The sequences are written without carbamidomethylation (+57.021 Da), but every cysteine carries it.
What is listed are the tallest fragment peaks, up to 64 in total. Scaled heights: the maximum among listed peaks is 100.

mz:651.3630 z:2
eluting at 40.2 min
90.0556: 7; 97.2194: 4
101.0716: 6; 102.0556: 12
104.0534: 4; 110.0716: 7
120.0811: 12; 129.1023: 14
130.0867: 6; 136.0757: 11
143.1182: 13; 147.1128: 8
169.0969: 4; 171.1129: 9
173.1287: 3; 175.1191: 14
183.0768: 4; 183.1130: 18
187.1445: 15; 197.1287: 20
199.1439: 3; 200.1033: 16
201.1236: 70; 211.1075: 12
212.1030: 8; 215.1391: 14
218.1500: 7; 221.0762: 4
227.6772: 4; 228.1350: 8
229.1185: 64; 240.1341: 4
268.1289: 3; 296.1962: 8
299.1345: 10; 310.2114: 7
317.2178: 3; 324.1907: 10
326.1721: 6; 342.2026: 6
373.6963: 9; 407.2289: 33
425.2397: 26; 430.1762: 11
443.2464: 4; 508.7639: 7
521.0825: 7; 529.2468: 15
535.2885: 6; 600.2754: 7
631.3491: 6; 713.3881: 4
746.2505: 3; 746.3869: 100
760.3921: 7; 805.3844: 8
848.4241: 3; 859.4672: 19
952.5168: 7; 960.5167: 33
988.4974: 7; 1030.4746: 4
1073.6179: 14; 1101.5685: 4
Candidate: EVITLPNSMVAK
P(correct): 99%
Alternatives: none found
Modified residues: none; Elemental formula: C57H100N14O18S; Theoretical neutral mass: 1300.7061 Da; Mass error: +4.1 ppm; Share of listed intensity explained: 66%; Taxon: Myxococcus xanthus; Neutral mass: 1300.711 Da; Residues whose order the peaks leave open: E1-V2, P6-N7, S8-M9
Assignments: {"147.1128": "y1", "218.1500": "y2", "317.2178": "y3", "535.2885": "y5", "746.3869": "y7", "373.6963": "y7^2", "859.4672": "y8", "960.5167": "y9", "229.1185": "b2", "342.2026": "b3", "443.2464": "b4", "129.1023": "y1-18", "130.0867": "y1-17", "211.1075": "b2-18", "324.1907": "b3-18", "425.2397": "b4-18", "102.0556": "a1", "201.1236": "a2", "143.1182": "int VA-28", "171.1129": "int VA", "187.1445": "int IT-28", "197.1287": "int IT-18", "212.1030": "int PN", "215.1391": "int IT", "299.1345": "int PNS", "430.1762": "int PNSM", "529.2468": "int PNSMV", "104.0534": "imm M"}

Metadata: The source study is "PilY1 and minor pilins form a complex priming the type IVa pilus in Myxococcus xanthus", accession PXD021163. The sample is from Myxococcus xanthus DK 1622. Experimental condition: strain: DK1622 derivative. Digestion: trypsin. Instrument used: Q Exactive.